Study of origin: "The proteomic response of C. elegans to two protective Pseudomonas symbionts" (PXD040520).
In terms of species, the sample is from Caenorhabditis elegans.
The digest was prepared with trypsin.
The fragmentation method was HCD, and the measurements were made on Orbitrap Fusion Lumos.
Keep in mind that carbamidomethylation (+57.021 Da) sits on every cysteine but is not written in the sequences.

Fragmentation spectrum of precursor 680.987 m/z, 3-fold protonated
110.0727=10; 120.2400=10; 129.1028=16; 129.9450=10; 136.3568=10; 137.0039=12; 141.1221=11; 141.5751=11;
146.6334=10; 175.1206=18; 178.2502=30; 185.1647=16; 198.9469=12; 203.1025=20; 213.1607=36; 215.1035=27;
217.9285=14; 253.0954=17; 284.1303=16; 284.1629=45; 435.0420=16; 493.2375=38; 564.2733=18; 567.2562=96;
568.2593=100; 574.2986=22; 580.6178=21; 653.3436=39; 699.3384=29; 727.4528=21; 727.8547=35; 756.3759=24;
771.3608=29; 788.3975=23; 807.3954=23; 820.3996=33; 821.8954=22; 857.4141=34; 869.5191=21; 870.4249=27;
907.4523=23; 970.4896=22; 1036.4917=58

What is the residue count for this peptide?
19 residues long.

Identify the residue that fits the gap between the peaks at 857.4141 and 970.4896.
With a residue mass of 113.0841, leucine or isoleucine (L/I) matches the gap of 113.0755.

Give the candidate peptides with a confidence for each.
* VDSPTSGPSDQLTTHDLDR (prob. 99%)

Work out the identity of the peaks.
| m/z | ion |
|---|---|
| 727.8547 | y13(2+) |
| 857.4141 | y7 |
| 699.3384 | y12(2+) |
| 771.3608 | y14(2+) |
| 215.1035 | b2 |
| 870.4249 | y16(2+) |
| 756.3759 | y6 |
| 821.8954 | y15(2+) |
| 970.4896 | y8 |
| 580.6178 | y16(3+) |
| 175.1206 | y1 |
| 284.1303 | b3-H2O |
| 110.0727 | immonium H |